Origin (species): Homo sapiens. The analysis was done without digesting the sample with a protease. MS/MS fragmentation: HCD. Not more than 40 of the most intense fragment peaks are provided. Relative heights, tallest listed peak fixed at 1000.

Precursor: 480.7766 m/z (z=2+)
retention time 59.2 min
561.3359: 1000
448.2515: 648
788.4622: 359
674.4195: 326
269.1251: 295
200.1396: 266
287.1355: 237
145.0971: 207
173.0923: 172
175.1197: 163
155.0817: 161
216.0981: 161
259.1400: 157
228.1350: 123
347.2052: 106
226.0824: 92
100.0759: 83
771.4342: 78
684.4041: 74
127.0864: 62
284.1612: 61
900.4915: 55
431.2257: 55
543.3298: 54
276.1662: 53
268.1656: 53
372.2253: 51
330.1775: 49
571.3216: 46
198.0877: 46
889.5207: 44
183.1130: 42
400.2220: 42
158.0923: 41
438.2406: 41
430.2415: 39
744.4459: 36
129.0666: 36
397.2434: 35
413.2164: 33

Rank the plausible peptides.
ATNILTATR (0.99)

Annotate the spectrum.
y5: 561.34
y4: 448.25
y7: 788.46
y6: 674.42
b3-H2O: 269.13
int(NI-CO): 200.14
b3: 287.14
a2: 145.10
b2: 173.09
y1: 175.12
b2-H2O: 155.08
int(TN): 216.10
a3: 259.14
int(NI): 228.14
y3: 347.21
y7-NH3: 771.43
y4-NH3: 431.23
y5-H2O: 543.33
y2: 276.17
a4: 372.23
y3-NH3: 330.18
int(TN-H2O): 198.09
y8: 889.52
b4: 400.22
y1-NH3: 158.09
y4-H2O: 430.24

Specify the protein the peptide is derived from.
Arf-GAP with coiled-coil, ANK repeat and PH domain-containing protein 2 (ACAP2, Q15057), residues 155 to 163.

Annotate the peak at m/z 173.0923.
For m/z 173.0923, the assignment is b2: the first 2 residues (AT), charge 1+.